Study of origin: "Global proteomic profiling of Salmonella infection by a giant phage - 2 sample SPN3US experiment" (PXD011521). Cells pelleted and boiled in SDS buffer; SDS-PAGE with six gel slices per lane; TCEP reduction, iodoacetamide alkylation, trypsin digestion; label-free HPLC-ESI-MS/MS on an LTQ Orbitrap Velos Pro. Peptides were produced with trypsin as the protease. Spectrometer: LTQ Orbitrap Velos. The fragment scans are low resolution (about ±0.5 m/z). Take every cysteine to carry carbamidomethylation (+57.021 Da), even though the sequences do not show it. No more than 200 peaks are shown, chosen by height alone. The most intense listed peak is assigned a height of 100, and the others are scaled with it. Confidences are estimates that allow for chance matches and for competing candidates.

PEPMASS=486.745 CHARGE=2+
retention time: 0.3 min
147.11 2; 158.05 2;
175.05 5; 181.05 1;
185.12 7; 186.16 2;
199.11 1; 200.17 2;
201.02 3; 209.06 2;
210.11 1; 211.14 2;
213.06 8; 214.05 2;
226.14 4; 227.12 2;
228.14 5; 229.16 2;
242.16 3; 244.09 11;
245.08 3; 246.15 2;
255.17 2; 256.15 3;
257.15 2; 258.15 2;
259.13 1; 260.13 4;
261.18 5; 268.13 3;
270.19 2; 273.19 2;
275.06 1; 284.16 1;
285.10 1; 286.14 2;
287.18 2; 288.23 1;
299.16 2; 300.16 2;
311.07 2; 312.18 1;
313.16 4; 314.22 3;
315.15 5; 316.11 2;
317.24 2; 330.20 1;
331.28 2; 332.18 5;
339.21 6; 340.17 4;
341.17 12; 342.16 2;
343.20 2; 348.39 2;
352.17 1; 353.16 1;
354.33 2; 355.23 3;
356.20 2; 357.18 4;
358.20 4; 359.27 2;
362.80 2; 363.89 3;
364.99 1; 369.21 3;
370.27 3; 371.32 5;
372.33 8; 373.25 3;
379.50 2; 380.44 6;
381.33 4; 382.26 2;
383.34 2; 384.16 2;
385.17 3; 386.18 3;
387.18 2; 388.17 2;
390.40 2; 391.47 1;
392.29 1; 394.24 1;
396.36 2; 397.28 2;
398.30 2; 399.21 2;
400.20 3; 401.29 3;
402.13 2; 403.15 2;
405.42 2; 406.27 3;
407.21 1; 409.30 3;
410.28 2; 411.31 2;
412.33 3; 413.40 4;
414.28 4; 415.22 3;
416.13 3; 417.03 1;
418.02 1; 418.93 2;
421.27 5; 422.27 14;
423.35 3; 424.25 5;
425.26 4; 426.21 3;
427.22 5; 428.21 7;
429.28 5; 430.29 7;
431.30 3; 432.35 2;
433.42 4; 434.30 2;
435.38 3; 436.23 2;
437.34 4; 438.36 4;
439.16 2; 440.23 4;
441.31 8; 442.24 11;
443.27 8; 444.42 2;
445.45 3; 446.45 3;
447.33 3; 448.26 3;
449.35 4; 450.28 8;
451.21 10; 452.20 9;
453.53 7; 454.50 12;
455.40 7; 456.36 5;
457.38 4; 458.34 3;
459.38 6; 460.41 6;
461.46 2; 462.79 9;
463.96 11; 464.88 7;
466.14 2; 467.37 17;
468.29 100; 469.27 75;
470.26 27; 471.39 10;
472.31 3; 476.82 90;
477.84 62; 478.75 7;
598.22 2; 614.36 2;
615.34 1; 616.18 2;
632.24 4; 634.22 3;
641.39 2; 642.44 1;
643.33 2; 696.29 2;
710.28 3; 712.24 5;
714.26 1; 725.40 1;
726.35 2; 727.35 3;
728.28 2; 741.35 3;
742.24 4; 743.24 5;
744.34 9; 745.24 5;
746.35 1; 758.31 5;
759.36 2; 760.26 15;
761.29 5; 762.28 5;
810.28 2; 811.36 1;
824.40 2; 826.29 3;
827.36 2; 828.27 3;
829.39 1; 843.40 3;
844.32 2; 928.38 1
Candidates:
1. IVQM(diox)HANK: 90%
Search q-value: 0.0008
Precursor neutral mass: 971.475 Da
Fragment assignments:
- y1, 147.11
- a2, 185.12
- b2, 213.06
- y2-NH3, 244.09
- y2, 261.18
- y3, 332.18
- b3, 341.17
- y4-H2O, 451.21
- y5, 632.24
- b6, 712.24
- y6, 760.26
- y6 13C, 761.29
- b7, 826.29
- b7 13C, 827.36